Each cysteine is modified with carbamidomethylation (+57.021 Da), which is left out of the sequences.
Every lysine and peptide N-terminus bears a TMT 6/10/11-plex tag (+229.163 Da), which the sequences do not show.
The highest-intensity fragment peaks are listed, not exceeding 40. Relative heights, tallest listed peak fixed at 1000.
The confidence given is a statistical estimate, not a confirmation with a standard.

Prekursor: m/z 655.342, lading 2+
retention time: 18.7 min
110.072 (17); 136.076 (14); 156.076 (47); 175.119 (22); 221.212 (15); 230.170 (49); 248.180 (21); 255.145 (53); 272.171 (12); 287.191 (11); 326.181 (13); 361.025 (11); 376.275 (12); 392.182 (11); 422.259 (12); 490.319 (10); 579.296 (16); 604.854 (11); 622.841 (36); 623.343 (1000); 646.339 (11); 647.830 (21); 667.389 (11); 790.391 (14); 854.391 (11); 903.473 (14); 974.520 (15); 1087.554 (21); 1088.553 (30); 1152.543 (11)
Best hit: GYEGM[Oxidation]AIAPR (90%)
Chemical formula: C54[13C]4H93N14[15N]O17S
Calculated monoisotopic mass: 1308.6699 Da
Protein match: Outer membrane protein assembly factor BamA (bamA, A0A6P1ZCM2)
Taxon: Oceanidesulfovibrio marinus
Identified fragments: 136.08 [imm. Y]; 175.12 [y1]; 230.17 [whole tag]; 255.15 [y2-NH3]; 272.17 [y2]; 287.19 [b1]; 326.18 [y3-NH3]; 422.26 [a2]; 579.30 [b3]; 623.34 [prec-CH4SO++]; 646.34 [prec-H2O++]; 667.39 [y7-CH4SO]; 790.39 [b6-CH4SO]; 854.39 [b6]; 903.47 [b7-CH4SO]

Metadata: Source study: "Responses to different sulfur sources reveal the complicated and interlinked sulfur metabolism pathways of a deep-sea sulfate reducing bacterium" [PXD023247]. Origin (species): Oceanidesulfovibrio marinus. Conditions of this sample: run type: fraction series; strain: CS1; material: cells. Proteins were subjected to digestion with trypsin. Fragmentation was carried out by HCD, with Q Exactive Plus as the instrument.